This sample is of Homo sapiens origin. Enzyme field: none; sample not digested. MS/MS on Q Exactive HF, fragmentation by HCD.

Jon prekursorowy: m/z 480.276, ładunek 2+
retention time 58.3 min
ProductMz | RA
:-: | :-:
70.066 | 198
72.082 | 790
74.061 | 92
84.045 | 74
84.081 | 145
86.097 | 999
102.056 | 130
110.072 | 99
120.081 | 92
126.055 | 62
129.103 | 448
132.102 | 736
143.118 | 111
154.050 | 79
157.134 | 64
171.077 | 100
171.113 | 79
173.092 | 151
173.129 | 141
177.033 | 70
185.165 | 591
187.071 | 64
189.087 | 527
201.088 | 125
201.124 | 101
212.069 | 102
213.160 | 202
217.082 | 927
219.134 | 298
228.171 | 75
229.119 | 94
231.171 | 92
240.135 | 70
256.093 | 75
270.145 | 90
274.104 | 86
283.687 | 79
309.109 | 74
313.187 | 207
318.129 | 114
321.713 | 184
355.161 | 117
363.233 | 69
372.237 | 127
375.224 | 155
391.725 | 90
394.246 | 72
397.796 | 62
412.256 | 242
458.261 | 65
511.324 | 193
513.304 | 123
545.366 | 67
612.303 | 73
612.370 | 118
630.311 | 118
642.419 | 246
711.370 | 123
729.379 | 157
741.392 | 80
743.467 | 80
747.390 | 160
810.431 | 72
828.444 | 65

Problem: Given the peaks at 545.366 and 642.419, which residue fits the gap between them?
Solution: The step is 97.053; proline (P) has residue mass 97.053 and matches it.

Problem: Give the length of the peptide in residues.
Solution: Residues: 9.

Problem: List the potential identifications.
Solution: SETPSKVVI (prob. 99%)

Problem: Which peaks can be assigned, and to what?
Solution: Imm-L/I = 86.097, b2 = 217.082, Imm-V = 72.082, y1 = 132.102, a2 = 189.087, y6 = 642.419, int(PSKV) = 412.256, int(PSK) = 313.187, y2-H2O = 213.160, Imm-P = 70.066, int(PSKVV) = 511.324, y6²⁺ = 321.713, b7 = 729.379, Imm-K-NH3 = 84.081, Imm-E = 102.056, y7²⁺ = 372.237, b7-H2O = 711.370, b6 = 630.311, b3 = 318.129, Imm-T = 74.061, y2 = 231.171, y7 = 743.467, int(KV) = 228.171, Imm-E-H2O = 84.045, b6-H2O = 612.303, b8-H2O = 810.431, y7-H2O²⁺ = 363.233, y5 = 545.366, b8 = 828.444

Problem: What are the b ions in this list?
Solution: b2, b3, b6, b7 and b8.

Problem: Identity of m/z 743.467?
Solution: You are looking at y7 at m/z 743.467, which corresponds to the last 7 residues (TPSKVVI), charge 1+.

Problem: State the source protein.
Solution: Zinc finger protein 318 (ZNF318, Q5VUA4), residues 1845 to 1853.